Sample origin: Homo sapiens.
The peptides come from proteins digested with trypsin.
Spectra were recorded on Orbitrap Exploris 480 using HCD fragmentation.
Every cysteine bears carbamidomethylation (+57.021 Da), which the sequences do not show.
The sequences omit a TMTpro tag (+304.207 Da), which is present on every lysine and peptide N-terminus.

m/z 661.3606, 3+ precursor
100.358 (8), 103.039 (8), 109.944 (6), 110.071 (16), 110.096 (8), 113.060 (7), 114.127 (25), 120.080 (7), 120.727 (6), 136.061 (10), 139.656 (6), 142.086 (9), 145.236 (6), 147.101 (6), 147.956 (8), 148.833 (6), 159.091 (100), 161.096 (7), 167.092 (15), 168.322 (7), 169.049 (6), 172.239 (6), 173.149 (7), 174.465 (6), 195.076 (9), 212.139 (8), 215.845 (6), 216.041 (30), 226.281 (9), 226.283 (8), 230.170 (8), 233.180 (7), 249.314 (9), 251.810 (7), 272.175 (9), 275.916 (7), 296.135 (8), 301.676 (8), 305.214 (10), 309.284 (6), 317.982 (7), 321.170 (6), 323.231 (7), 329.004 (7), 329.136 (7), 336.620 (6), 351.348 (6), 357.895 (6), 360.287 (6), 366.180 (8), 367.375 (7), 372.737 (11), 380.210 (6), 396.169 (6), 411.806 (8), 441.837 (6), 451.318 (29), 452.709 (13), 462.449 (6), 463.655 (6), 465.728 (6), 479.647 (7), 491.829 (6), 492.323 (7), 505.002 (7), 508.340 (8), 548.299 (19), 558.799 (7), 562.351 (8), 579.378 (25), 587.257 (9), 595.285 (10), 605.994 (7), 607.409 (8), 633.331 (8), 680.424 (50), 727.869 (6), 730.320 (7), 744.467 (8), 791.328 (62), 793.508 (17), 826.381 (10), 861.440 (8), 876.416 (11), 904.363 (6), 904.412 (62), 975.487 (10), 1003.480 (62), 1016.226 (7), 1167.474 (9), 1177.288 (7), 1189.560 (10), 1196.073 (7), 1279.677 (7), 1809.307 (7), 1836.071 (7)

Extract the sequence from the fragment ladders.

A precursor at m/z 661.3606 with charge 3+ means a neutral mass of 1981.060 Da.

Take water plus a proton (19.018) as the start and read the y series from the C-terminus:
y1 451.318: +432.300 = K(+304.21)
y2 579.378: +128.060 = Q
y3 680.424: +101.046 = T
y4 793.508: +113.084 = L/I
What is left from the last y ion to MH+: 1188.56 = a gap, not read here

The b ladder begins at 1.007 (a proton) and is read from the N-terminus:
b2 548.299: +547.292 = a gap consistent with D + Q, or E + N, or G + W, after taking off the terminal +304.21
b3 791.328: +243.029 = Y(+79.97)
b4 904.412: +113.084 = L/I
b5 1003.480: +99.068 = V
b6 1189.560: +186.080 = W

These singly charged ions give only part of the sequence: [547.292 Da]Y[Phospho]LVWLTQK. L = Leu or Ile.

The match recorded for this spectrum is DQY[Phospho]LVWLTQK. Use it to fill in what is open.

547.292: [TMTpro]-DQ, 547.293 by calculation
Its calculated mass is 1981.057 Da, and the precursor gives 1981.060.

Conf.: high
Fragment matches:
- 159.091: imm W
- 216.041: imm Y(ph)
- 305.214: tag ion
- 451.318: y_1
- 548.299: b_2
- 562.351: y_2-NH3
- 579.378: y_2
- 680.424: y_3
- 791.328: b_3
- 793.508: y_4
- 876.416: a_4
- 904.412: b_4
- 975.487: a_5
- 1003.480: b_5
- 1189.560: b_6